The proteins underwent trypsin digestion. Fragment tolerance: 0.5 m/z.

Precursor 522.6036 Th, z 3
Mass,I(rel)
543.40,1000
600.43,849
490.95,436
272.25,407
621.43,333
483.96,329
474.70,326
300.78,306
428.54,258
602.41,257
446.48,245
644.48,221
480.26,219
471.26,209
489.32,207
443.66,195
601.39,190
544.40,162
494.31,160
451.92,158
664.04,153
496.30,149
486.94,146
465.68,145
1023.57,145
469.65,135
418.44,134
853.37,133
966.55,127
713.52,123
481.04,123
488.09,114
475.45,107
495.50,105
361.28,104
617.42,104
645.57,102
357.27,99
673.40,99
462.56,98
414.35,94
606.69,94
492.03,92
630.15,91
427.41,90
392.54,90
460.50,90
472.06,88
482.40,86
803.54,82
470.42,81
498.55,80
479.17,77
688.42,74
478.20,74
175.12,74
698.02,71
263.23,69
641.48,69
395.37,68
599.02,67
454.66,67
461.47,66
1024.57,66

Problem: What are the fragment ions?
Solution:
175.12 y1
446.48 y4
543.40 y5
272.25 y5(2+)
600.43 y6
300.78 y6(2+)
713.52 y7
357.27 y7(2+)
853.37 b7
427.41 b7(2+)
966.55 b8
483.96 b8(2+)
1023.57 b9
418.44 b7-H2O(2+)
474.70 b8-H2O(2+)
544.40 y5 iso1
601.39 y6 iso1
1024.57 b9 iso1

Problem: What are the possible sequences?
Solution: FKEM[Oxidation]TEALGPGTIR (99%)

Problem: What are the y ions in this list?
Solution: y1, y4, y5, y6 and y7.

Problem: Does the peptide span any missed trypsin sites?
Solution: After K2; 1 in total.